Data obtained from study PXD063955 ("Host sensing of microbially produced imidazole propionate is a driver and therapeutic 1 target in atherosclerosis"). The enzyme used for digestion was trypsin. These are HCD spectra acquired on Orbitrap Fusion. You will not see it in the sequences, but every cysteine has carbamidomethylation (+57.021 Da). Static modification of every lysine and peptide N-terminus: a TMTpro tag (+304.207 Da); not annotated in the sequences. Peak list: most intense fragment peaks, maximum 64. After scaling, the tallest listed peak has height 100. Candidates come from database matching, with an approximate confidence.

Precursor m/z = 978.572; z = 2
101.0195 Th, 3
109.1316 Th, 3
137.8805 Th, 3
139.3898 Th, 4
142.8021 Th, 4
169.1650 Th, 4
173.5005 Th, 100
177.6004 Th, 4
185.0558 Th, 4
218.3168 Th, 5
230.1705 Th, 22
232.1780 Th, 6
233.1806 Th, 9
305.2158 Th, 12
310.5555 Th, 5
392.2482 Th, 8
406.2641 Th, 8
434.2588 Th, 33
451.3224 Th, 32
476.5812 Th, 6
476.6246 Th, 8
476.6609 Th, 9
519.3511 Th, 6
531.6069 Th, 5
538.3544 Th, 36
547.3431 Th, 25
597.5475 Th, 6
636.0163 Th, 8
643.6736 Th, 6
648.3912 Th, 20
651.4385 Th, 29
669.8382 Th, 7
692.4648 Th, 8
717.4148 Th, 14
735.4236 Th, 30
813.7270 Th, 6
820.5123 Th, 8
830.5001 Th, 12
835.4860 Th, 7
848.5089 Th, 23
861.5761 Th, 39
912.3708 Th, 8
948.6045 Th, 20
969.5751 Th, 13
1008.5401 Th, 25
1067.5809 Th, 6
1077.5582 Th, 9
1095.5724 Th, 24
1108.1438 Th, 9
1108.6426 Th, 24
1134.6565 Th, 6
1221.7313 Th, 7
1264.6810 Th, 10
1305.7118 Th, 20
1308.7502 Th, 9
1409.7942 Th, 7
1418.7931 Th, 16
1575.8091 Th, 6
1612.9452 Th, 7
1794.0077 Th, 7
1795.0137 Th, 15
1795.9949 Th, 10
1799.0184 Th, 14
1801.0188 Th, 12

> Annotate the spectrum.
intact tag: 305.22
a1: 406.26
b1: 434.26
y1: 451.32
a2: 519.35
y2: 538.35
b2: 547.34
b3: 648.39
y3: 651.44
b4-H2O: 717.41
b4: 735.42
a5: 820.51
b5-H2O: 830.50
b5: 848.51
y5: 861.58
y6: 948.60
p-H2O 2+: 969.58
b6: 1008.54
a7: 1067.58
b7-H2O: 1077.56
b7: 1095.57
y7: 1108.64
y8: 1221.73
b9: 1305.71
y9: 1308.75
y10: 1409.79
b10: 1418.79

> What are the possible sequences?
ELTSICSPIISK [confident]

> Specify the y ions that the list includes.
y1, y2, y3, y5, y6, y7, y8, y9 and y10.